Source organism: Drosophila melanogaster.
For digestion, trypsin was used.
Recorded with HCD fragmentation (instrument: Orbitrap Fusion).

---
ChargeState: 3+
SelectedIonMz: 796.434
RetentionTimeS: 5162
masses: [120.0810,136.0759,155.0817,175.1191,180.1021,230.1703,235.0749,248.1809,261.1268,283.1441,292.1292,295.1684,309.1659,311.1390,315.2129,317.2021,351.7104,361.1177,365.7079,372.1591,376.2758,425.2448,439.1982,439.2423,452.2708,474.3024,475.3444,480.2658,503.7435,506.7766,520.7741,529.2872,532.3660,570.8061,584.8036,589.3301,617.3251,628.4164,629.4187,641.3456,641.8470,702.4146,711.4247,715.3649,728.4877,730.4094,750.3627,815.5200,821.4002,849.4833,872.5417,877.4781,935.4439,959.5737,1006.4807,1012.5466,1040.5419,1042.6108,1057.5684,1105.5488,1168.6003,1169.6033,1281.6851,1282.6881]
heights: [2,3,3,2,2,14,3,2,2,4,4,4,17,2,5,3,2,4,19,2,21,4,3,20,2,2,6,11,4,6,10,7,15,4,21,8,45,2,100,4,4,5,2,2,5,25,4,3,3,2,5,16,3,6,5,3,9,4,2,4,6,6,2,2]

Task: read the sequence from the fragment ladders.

The neutral mass is 2386.280 Da for the 3+ precursor at m/z 796.434.

y series read C-terminus first; origin at water plus a proton (19.018):
y1 376.2758: +357.2580 = K(+229.16)
y2 475.3444: +99.0686 = V
y3 532.3660: +57.0216 = G
y4 629.4187: +97.0527 = P
y5 728.4877: +99.0690 = V
y6 815.5200: +87.0323 = S
y7 872.5417: +57.0217 = G
y8 959.5737: +87.0320 = S
Difference between MH+ and the last y ion: 1427.71 = a gap, left open

b ions read from the N-terminal end; the starting point is a proton (1.007):
b1 317.2021: +316.1948 = S with the terminal +229.16
b2 480.2658: +163.0637 = Y
b3 617.3251: +137.0593 = H
b4 730.4094: +113.0843 = L/I
b5 877.4781: +147.0687 = F
b6 1040.5419: +163.0638 = Y
b7 1168.6003: +128.0584 = Q
b8 1281.6851: +113.0848 = L/I

b 1281.6851 plus y 959.5737 differs from the neutral mass plus two protons by 147.04 = M(+15.99)

Sequence matched: (tmt)-SYHIFYQIM(ox)SGSVPGVK(tmt) (theoretical mass 2386.276 Da). Caveat: nothing in these steps tells L from I.

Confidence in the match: 0.99
Labelled peaks: 120.0810 -> Imm-F | 136.0759 -> Imm-Y | 155.0817 -> int. PG | 230.1703 -> intact tag | 235.0749 -> int. M(ox)S | 261.1268 -> int. IM(ox) | 283.1441 -> int. FY-CO | 292.1292 -> int. YQ | 309.1659 -> b3(2+) | 311.1390 -> int. FY | 315.2129 -> y4(2+) | 317.2021 -> b1 | 365.7079 -> b4(2+) | 376.2758 -> y1 | 439.1982 -> int. FYQ | 439.2423 -> b5(2+) | 452.2708 -> a2 | 475.3444 -> y2 | 480.2658 -> b2 | 520.7741 -> b6(2+) | 532.3660 -> y3 | 584.8036 -> b7(2+) | 589.3301 -> a3 | 617.3251 -> b3 | 629.4187 -> y4 | 641.3456 -> b8(2+) | 641.8470 -> b8(2+) iso1 | 702.4146 -> a4 | 728.4877 -> y5 | 730.4094 -> b4 | 815.5200 -> y6 | 821.4002 -> b12-H2O(2+) | 849.4833 -> a5 | 872.5417 -> y7 | 877.4781 -> b5 | 959.5737 -> y8 | 1012.5466 -> a6 | 1040.5419 -> b6 | 1042.6108 -> y9-CH4SO | 1168.6003 -> b7 | 1169.6033 -> b7 iso1 | 1281.6851 -> b8 | 1282.6881 -> b8 iso1